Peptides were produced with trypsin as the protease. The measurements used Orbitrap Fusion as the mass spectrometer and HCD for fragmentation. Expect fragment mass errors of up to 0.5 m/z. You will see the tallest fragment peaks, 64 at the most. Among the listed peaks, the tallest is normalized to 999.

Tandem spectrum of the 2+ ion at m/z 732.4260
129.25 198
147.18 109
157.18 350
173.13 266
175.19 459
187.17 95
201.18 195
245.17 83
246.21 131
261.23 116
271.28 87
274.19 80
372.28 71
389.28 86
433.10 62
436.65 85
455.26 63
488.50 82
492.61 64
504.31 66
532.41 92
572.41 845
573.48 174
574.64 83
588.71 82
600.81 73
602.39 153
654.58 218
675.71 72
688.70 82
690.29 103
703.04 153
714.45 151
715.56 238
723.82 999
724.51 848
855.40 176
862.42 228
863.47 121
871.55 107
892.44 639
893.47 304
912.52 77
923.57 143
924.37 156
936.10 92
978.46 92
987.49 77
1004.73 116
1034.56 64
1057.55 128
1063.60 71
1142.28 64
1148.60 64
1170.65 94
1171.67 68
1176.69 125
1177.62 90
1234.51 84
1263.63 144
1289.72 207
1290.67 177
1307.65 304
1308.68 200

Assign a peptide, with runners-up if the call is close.
1. RHLLLGSDNGIIR [firm, 99%]

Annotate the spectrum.
- a1, 129.25
- y1-H2O, 157.18
- y1, 175.19
- b3-H2O, 389.28
- b10²⁺, 532.41
- y5, 572.41
- y5 13C, 573.48
- y12²⁺, 654.58
- b6, 690.29
- parent-H2O²⁺, 723.82
- b8, 892.44
- b8 13C, 893.47
- y10, 1057.55
- b10, 1063.60
- a11, 1148.60
- y11, 1170.65
- y11 13C, 1171.67
- b11, 1176.69
- b11 13C, 1177.62
- b12, 1289.72
- b12 13C, 1290.67
- y12, 1307.65
- y12 13C, 1308.68

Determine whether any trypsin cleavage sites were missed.
Yes: after R1 (1 in all).

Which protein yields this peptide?
WD repeat-containing protein 81 (Wdr81, Q5ND34), residues 1919 to 1931.

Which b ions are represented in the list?
b6, b8, b10, b11 and b12.